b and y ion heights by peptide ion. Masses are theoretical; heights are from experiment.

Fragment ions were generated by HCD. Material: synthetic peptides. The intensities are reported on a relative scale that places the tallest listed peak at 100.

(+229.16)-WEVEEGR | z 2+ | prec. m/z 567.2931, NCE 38
175.119 33 y1
232.140 100 y2
361.183 31 y3
416.250 13 b1
490.226 4 y4
545.292 31 b2
589.294 14 y5
644.361 15 b3
718.337 8 y6
773.403 20 b4
902.446 11 b5
959.467 6 b6

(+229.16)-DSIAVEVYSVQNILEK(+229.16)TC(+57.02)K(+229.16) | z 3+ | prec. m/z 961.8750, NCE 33
345.197 32 b1
376.276 19 y1
432.229 37 b2
497.810 23 y4^2+
536.306 19 y2
545.313 44 b3
562.331 10 y5^2+
616.350 76 b4
618.873 19 y6^2+
637.354 34 y3
675.415 13 y7^2+
715.419 61 b5
732.436 16 y8^2+
796.466 18 y9^2+
844.461 100 b6
846.000 11 y10^2+
889.516 16 y11^2+
943.530 65 b7
971.048 18 y12^2+
994.612 24 y4
1020.582 13 y13^2+
1085.103 16 y14^2+
1106.593 26 b8
1123.655 27 y5
1124.135 8 b16^2+
1134.637 10 y15^2+
1170.156 13 y16^2+
1174.659 5 b17^2+
1193.625 16 b9
1226.698 3 y17^2+
1236.739 39 y6
1254.675 3 b18^2+
1270.214 5 y18^2+
1292.694 5 b10
1349.823 10 y7
1420.752 6 b11
1463.866 15 y8
1534.795 5 b12
1591.924 10 y9
1647.879 3 b13
1690.993 3 y10
1778.025 6 y11
1890.006 2 b15
1941.088 3 y12

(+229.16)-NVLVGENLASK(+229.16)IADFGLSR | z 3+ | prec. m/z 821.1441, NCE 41
175.119 23 y1
262.151 5 y2
344.213 60 b1
375.235 2 y3
432.257 9 y4
443.282 54 b2
556.366 57 b3
579.325 100 y5
618.369 3 y9^2+
655.434 28 b4
661.885 4 y10^2+
694.352 6 y6
697.404 3 y11^2+
712.456 11 b5
753.946 2 y12^2+
765.389 12 y7
792.480 6 b11^2+
810.967 4 y13^2+
841.498 13 b6
849.022 3 b12^2+
878.473 7 y8
884.540 1 b13^2+
903.999 6 y15^2+
942.054 10 b14^2+
953.533 4 y16^2+
955.541 12 b7
1010.075 4 y17^2+
1015.588 1 b15^2+
1044.099 3 b16^2+
1059.610 1 y18^2+
1068.625 5 b8
1139.662 3 b9
1144.157 2 b18^2+
1226.694 1 b10
1235.731 2 y9
1322.763 4 y10
1393.800 3 y11
1506.884 1 y12

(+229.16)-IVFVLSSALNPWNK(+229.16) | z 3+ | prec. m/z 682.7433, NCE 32
338.703 3 y3^2+
343.254 3 b1
376.276 19 y1
387.229 59 y4^2+
442.323 5 b2
444.250 6 y5^2+
490.319 40 y2
589.391 16 b3
676.398 25 y3
688.460 54 b4
773.451 100 y4
801.544 22 b5
887.494 24 y5
975.608 6 b7
1000.578 7 y6
1046.645 17 b8
1159.729 14 b9
1273.772 13 b10

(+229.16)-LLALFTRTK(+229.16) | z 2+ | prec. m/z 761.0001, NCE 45
343.254 100 b1
367.740 1 y4^2+
376.276 27 y1
456.338 69 b2
477.323 29 y2
522.842 2 b7^2+
527.375 79 b3
589.877 2 y8^2+
633.424 5 y3
640.460 43 b4
734.472 7 y4
787.528 19 b5
881.541 10 y5
888.576 9 b6
994.625 11 y6
1044.677 3 b7
1065.662 22 y7
1145.724 2 b8
1178.746 26 y8

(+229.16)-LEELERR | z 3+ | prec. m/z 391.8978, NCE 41
166.114 28 y2^2+
175.119 100 y1
287.177 18 y4^2+
331.220 8 y2
343.254 57 b1
351.698 9 y5^2+
416.220 3 y6^2+
460.263 3 y3
472.297 66 b2
573.347 25 y4
601.339 28 b3
714.424 2 b4
831.432 2 y6
843.466 2 b5

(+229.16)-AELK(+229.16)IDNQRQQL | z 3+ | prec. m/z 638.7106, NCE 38
132.102 4 y1
260.160 2 y2
301.207 11 b1
388.219 1 y3
430.250 20 b2
450.800 31 b4^2+
507.342 22 b5^2+
543.334 11 b3
544.320 4 y4
564.855 100 b6^2+
621.877 22 b7^2+
685.906 18 b8^2+
686.399 16 y9^2+
742.941 18 y10^2+
763.956 4 b9^2+
786.422 46 y6
807.462 8 y11^2+
827.986 2 b10^2+
901.449 8 y7
1014.533 4 y8

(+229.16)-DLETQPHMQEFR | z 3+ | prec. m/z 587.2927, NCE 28
175.119 19 y1
322.187 54 y2
345.197 4 b1
424.198 17 y6^2+
451.230 6 y3
458.281 11 b2
472.724 100 y7^2+
525.775 36 b7^2+
579.289 30 y4
591.295 18 b8^2+
655.324 15 b9^2+
688.371 32 b4
708.340 4 y11^2+
710.329 50 y5
719.845 44 b10^2+
793.380 5 b11^2+
816.430 66 b5
847.388 21 y6
944.441 53 y7
1072.499 6 y8

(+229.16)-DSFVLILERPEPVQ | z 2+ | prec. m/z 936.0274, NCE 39
147.076 35 y1
246.145 14 y2
343.198 47 y3
345.197 99 b1
432.229 61 b2
472.240 2 y4
569.293 17 y5
579.298 94 b3
651.885 14 b9^2+
678.366 100 b4
700.411 5 b10^2+
725.394 24 y6
764.932 16 b11^2+
791.450 96 b5
813.459 3 b12^2+
854.437 9 y7
862.993 3 b13^2+
904.534 47 b6
967.521 18 y8
1017.618 13 b7
1080.605 17 y9
1146.661 7 b8
1193.689 22 y10
1292.757 14 y11
1399.815 2 b10
1439.826 7 y12
1526.858 23 y13
1528.857 1 b11

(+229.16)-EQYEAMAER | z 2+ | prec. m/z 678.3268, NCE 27
175.119 100 y1
304.162 5 y2
359.213 40 b1
375.199 5 y3
487.271 19 b2
506.239 3 y4
577.276 52 y5
650.335 15 b3
706.319 9 y6
779.377 53 b4
850.414 41 b5
869.382 15 y7
981.455 36 b6
997.441 29 y8
1052.492 25 b7
1181.535 53 b8

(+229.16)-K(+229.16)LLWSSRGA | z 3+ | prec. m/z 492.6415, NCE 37
147.076 29 y2
294.218 65 b1^2+
303.178 4 y3
350.760 74 b2^2+
390.210 9 y4
407.302 100 b3^2+
477.242 37 y5
500.341 39 b4^2+
543.857 42 b5^2+
587.373 20 b6^2+
663.321 57 y6
700.512 3 b2
776.405 26 y7
813.596 4 b3
889.489 21 y8